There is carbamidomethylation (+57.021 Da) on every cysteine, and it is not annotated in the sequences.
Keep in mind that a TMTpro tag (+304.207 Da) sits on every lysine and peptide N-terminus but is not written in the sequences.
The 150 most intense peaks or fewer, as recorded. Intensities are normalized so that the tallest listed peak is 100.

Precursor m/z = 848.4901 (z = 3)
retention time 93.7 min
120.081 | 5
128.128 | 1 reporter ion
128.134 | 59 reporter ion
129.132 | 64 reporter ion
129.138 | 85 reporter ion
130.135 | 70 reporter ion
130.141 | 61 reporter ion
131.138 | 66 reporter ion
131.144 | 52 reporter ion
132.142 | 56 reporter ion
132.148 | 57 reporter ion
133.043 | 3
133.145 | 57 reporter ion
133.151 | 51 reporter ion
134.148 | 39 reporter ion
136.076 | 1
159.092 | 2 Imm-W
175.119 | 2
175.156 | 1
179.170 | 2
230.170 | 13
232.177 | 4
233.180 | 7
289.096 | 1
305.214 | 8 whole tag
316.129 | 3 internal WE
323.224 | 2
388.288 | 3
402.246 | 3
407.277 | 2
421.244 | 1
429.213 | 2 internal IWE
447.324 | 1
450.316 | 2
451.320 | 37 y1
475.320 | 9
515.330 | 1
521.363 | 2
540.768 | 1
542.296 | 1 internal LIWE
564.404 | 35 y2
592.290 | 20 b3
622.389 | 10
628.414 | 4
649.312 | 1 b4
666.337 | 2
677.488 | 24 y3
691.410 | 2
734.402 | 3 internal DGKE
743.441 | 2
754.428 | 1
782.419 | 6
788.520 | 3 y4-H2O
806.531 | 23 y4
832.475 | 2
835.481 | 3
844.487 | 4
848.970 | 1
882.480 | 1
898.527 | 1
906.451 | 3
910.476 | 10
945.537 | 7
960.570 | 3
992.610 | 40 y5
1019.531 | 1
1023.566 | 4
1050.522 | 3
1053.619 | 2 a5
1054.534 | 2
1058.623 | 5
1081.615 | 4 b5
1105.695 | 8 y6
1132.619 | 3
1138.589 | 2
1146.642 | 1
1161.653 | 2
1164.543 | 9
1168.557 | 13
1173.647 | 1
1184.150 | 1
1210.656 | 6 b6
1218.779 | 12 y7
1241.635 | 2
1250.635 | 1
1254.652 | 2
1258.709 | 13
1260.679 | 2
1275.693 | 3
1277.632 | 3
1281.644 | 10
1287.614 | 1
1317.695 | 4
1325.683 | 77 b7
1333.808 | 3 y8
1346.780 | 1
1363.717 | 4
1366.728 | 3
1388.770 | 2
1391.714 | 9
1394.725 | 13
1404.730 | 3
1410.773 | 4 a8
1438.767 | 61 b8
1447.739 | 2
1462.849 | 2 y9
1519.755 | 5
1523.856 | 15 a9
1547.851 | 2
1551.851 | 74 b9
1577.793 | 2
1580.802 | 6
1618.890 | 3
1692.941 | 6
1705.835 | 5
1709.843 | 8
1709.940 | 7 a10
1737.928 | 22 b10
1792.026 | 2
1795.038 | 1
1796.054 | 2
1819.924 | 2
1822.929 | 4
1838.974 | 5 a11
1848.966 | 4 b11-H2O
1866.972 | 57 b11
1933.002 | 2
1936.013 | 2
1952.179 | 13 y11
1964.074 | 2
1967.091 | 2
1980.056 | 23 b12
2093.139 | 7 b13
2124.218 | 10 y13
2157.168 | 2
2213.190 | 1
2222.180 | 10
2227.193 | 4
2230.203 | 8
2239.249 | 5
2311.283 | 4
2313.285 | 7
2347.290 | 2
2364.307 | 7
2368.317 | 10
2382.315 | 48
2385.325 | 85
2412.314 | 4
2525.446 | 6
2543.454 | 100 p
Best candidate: N[Deamidated]GDGKEDLIWEILK
How sure: 0.95
Modifications: deamidation on N1 | Elemental formula: C97[13C]21H190N20[15N]6O34 | Monoisotopic mass: 2542.4464 Da | Error: +0.8 ppm | Matched intensity: 74% | Cleavages seen: 12 of 13 | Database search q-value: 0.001 | Observed mass: 2542.448 Da | Order not fixed by the main ion series: G2-D3

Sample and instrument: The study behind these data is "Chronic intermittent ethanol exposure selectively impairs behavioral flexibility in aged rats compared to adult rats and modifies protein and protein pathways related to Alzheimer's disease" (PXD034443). Sample organism: Rattus norvegicus. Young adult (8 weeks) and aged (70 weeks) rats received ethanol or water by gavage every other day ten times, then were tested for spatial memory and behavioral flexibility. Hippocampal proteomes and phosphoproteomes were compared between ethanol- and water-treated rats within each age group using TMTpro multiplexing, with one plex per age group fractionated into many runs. Cleaved with trypsin. Spectra from Q Exactive HF.